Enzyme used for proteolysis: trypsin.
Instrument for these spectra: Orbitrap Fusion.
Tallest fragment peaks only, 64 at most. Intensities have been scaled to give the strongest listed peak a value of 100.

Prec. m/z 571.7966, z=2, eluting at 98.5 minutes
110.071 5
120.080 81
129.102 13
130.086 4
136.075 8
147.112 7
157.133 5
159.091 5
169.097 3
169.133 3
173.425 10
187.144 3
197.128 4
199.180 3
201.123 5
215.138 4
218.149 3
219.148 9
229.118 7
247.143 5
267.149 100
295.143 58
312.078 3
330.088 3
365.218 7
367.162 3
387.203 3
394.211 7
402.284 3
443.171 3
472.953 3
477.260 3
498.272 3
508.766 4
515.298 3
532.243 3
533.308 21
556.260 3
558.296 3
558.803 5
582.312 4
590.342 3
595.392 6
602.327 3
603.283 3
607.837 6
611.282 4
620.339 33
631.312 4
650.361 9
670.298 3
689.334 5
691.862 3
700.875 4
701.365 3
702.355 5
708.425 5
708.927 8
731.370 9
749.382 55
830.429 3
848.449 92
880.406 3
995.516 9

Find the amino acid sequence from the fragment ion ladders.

The precursor appears at m/z 571.7966 with charge 2+; its neutral mass is 1141.579 Da.

y fragments, read from the C-terminus, starting with one water and one proton (19.018):
y1 147.112: +128.094 = K
y2 218.149: +71.037 = A
y3 365.218: +147.069 = F
y5 533.308: +168.090 = a gap, perhaps A + P
y6 620.339: +87.031 = S
y7 749.382: +129.043 = E
y8 848.449: +99.067 = V
y9 995.516: +147.067 = F
The whole peptide (MH+) lies 147.07 above the last y ion, matching F

b series read N-terminus first; origin at a proton (1.007):
b2 295.143: +294.136 = perhaps F + F
b3 394.211: +99.068 = V

From these steps alone: FFVES<168.090>FAK.

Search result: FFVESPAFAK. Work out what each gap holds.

Gap 168.090 -> PA (168.090)
Its calculated mass is 1141.581 Da, and the precursor gives 1141.579.

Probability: 99%
Peak labels: a2+ = 267.149 | y8+ = 848.449 | immonium F = 120.080 | b2+ = 295.143 | y7+ = 749.382 | y6+ = 620.339 | y5+ = 533.308 | y1-H2O+ = 129.102 | int(FV-CO) = 219.148 | y7-H2O+ = 731.370 | y9+ = 995.516 | y3+ = 365.218 | b3+ = 394.211 | y1+ = 147.112 | int(VE) = 229.118 | y2-NH3+ = 201.123 | int(FV) = 247.143 | b6-H2O+ = 689.334 | y1-NH3+ = 130.086 | int(PAFA) = 387.203 | y6-H2O+ = 602.327 | int(PA) = 169.097 | y2+ = 218.149